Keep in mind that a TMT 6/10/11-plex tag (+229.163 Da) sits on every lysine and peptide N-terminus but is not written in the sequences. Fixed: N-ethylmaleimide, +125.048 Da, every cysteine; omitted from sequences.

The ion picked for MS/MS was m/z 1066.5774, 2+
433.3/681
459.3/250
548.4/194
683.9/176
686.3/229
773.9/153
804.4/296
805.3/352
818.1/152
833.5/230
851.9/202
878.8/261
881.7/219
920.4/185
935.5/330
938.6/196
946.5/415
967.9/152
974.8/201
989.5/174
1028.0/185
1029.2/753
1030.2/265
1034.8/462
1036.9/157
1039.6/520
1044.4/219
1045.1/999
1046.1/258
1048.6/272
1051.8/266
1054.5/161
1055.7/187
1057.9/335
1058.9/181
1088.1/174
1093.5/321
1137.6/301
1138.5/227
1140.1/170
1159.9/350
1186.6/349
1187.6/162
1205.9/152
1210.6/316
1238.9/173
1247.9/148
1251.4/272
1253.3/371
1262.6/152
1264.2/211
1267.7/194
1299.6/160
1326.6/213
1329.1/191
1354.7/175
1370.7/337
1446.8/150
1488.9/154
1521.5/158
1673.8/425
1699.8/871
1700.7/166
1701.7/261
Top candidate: GGDINFLFTGFSVN[Deamidated]GK 0.99
Mods: deamidation on N14 | Chemical formula: C93[13C]8H152N20[15N]2O28 | Theoretical neutral mass: 2131.1356 Da | Error: +2.2 ppm | Matched intensity: 33%
Ion assignments:
ion	m/z
b14	1699.8
y2	433.3
y8	1039.6
y13	1673.8
b7	946.5
y9	1186.6
p-H2O 2+	1057.9
b8	1093.5
b3	459.3
b6	833.5
b5	686.3
y7	938.6
y3	548.4
y7-H2O	920.4
b14 iso1	1700.7
y9 iso1	1187.6
y10	1299.6
y11	1446.8

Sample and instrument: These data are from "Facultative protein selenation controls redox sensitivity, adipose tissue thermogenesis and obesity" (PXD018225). The sample analysed here came from Mus musculus. The protease here was trypsin. How were the spectra acquired? On LTQ Orbitrap Velos, using CID. Fragment masses are of low resolution, good to about 0.5 m/z.